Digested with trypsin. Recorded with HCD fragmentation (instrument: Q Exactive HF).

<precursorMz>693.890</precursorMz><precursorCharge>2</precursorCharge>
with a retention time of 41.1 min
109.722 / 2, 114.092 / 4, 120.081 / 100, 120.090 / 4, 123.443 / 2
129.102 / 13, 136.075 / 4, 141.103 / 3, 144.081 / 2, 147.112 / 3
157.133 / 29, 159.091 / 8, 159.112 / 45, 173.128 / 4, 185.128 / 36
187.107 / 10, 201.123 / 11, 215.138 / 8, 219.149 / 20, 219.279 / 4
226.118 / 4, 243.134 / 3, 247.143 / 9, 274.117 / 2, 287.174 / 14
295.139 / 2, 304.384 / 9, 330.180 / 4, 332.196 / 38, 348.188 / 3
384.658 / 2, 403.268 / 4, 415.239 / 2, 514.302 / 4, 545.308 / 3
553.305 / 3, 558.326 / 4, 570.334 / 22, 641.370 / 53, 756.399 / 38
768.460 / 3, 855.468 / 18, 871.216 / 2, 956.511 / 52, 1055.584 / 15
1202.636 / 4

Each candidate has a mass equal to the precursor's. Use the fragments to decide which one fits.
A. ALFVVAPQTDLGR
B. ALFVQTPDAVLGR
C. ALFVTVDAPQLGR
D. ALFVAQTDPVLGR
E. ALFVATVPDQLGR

The answer is C. A count of matched b and y ions gives 5 for A, 5 for B, 9 for C, 5 for D and 5 for E.

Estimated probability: 0.99
Marked peaks: {"y5": 570.334, "y6": 641.370, "y7": 756.399, "y8": 855.468, "y9": 956.511, "y10": 1055.584, "y11": 1202.636, "b2": 185.128, "b3": 332.196, "y5-NH3": 553.305, "b5-H2O": 514.302, "a2": 157.133, "internal-VT-CO": 173.128, "internal-VT": 201.123, "internal-FV-CO": 219.149, "internal-PQ": 226.118, "internal-FV": 247.143, "internal-FVT-H2O": 330.180, "internal-FVT": 348.188, "imm. F": 120.081}